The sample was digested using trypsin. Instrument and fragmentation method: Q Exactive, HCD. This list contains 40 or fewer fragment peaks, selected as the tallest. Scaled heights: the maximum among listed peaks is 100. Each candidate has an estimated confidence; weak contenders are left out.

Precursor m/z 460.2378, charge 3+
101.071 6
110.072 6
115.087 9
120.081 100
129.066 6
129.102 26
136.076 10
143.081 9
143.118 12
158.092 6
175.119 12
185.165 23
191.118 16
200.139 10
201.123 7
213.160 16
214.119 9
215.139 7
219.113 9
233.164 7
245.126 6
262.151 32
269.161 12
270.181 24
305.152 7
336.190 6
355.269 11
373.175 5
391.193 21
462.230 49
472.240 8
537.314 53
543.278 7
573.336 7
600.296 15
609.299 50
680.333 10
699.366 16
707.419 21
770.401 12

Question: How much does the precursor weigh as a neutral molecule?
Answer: Neutral mass: 1377.692 Da; formula: (m/z − 1.00728) × 3.

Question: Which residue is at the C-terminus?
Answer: It is arginine (R).

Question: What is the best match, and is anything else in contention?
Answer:
1) NLKEDVAFAESR: 0.99

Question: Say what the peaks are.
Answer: Imm-F (120.081) | y1-17 (158.092) | y1 (175.119) | int. AF-28 (191.118) | a2 (200.139) | int. AF (219.113) | y2-17 (245.126) | y2 (262.151) | y5(2+) (305.152) | y3 (391.193) | y4 (462.230) | int. KEDV (472.240) | b5 (600.296) | y5 (609.299) | y6 (680.333) | b6 (699.366) | b7 (770.401)

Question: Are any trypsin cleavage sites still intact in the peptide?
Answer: 1, C-terminal to K3.

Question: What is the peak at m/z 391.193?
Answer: The annotation at m/z 391.193 is y3, which stands for the last 3 residues (ESR), charge 1+.